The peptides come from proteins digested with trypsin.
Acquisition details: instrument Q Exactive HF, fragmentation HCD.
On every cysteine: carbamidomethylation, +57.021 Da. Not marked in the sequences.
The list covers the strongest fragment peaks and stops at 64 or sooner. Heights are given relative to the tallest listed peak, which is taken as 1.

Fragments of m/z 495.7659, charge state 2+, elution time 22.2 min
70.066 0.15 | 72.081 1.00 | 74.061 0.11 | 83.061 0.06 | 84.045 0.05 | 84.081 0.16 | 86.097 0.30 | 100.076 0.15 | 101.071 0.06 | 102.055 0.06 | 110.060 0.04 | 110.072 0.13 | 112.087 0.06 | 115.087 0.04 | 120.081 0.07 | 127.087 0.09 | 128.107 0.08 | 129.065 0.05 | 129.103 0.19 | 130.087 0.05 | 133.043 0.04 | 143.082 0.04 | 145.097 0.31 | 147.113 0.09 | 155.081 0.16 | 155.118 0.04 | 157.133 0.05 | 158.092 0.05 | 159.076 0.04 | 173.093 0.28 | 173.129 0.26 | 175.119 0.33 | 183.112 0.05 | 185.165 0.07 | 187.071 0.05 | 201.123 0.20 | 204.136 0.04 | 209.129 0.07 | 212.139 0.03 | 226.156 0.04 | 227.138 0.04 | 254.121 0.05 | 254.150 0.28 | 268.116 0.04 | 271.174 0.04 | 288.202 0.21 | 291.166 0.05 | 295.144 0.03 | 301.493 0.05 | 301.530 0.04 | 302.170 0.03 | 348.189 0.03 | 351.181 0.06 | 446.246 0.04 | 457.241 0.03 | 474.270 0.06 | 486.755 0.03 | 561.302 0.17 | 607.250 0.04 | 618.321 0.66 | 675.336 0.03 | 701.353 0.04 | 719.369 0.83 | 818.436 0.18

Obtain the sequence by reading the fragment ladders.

The precursor ion (m/z 495.7659, charge 2+) has a neutral mass of 989.517 Da.

The y series goes from the C-terminus, and its starting value is water plus a proton (19.018):
y1 175.119: +156.101 = R
y2 288.202: +113.083 = L/I
y? 474.270: +186.068 = a gap, perhaps W, or A + D, or E + G
y? 561.302: +87.032 = S
y? 618.321: +57.019 = G
y? 719.369: +101.048 = T
y? 818.436: +99.067 = V
Final y -> MH+: 172.09 = a gap, perhaps A + T

Result: <gap 172.09>VTGS<gap 186.068>LR, incomplete where a mass is shown. I and L are not distinguished.

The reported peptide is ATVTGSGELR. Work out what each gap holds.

The gap of 172.09 is AT, calculated 172.085.
The gap of 186.068 is GE, calculated 186.064.
The peptide's calculated mass is 989.514 Da.

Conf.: 99%
Identified fragments: 72.081 [V immonium], 74.061 [T immonium], 84.045 [E-H2O immonium], 86.097 [L/I immonium], 102.055 [E immonium], 112.087 [R-NH3 immonium], 145.097 [a2], 155.081 [b2-H2O], 158.092 [y1-NH3], 159.076 [internal-TG], 173.093 [b2], 173.129 [internal-TV-CO], 175.119 [y1], 183.112 [internal-TV-H2O], 187.071 [internal-GE], 201.123 [internal-TV], 254.150 [b3-H2O], 271.174 [y2-NH3], 288.202 [y2], 302.170 [internal-TVT], 351.181 [y7-H2O^2], 457.241 [y4-NH3], 474.270 [y4], 486.755 [prec-H2O^2], 561.302 [y5], 618.321 [y6], 701.353 [y7-H2O], 719.369 [y7], 818.436 [y8]